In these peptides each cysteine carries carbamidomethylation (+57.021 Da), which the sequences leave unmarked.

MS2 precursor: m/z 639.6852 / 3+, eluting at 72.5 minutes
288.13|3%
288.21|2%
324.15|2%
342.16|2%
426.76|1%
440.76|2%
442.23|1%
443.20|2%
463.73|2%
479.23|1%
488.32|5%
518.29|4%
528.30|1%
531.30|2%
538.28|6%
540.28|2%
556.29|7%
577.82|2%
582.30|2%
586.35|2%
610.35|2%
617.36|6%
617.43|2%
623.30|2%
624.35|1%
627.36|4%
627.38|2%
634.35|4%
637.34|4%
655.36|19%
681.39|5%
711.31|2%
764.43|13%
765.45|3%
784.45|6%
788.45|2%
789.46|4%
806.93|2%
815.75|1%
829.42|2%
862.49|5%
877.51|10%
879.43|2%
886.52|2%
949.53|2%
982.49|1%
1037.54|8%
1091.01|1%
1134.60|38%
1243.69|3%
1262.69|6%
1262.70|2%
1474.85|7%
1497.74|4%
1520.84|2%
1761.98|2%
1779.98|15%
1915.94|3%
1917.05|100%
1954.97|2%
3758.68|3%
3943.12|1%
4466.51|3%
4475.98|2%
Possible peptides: {"HGFTLVKPCLFESIIR": 0.99}
Calculated mass: 1916.0342 Da
Error: -0.2 ppm
Bonds covered: 12 of 15
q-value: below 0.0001
Observed mass: 1916.034 Da
Order not shown by the fragments: G2-F3, S13-I14, I15-R16
Interpreted peaks: 288.21 y2 | 324.15 b3-H2O | 342.16 b3 | 440.76 b8++ | 443.20 b4 | 488.32 y4 | 538.28 b5-H2O | 556.29 b5 | 617.36 y5 | 627.36 a6 | 637.34 b6-H2O | 655.36 b6 | 681.39 y11++ | 764.43 y6 | 765.45 b7-H2O | 788.45 y13++ | 862.49 b8-H2O | 877.51 y7 | 1037.54 y8 | 1134.60 y9 | 1262.69 y10 | 1474.85 y12 | 1761.98 y15-H2O | 1779.98 y15 | 1917.05 precursor

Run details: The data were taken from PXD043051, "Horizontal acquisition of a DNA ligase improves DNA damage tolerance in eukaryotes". The analysed material came from Adineta vaga. Sample conditions: material: whole animal soluble protein extract. The peptides come from proteins digested with trypsin. Spectrometer: timsTOF Pro.